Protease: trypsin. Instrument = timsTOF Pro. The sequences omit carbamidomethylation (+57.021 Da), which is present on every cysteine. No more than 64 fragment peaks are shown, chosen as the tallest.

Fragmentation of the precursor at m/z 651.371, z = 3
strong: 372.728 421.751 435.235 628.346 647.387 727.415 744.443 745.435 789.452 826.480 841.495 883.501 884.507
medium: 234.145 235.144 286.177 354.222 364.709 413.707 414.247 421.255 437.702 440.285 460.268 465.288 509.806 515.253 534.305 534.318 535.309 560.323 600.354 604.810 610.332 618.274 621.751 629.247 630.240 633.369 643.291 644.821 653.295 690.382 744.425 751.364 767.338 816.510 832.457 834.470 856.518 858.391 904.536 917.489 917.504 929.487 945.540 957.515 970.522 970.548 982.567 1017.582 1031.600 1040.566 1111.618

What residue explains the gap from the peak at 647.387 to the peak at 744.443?
The spacing comes out at 97.056. That corresponds to proline (P), residue mass 97.053.

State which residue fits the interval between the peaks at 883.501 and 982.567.
For a gap of 99.066, the match is valine (V), with residue mass 99.068.

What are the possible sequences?
HITLYVVGVEPPIVPYR (99%)

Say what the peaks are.
372.73 = y6^2 | 421.26 = y7^2 | 435.24 = y3 | 465.29 = b4 | 534.31 = y4 | 535.31 = y9^2 | 600.35 = a5 | 610.33 = b5-18 | 628.35 = b5 | 647.39 = y5 | 727.42 = b6 | 744.43 = y13^2 | 744.44 = y6 | 826.48 = b7 | 841.50 = y7 | 883.50 = b8 | 970.55 = y8 | 982.57 = b9 | 1111.62 = b10

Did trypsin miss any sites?
Zero missed sites.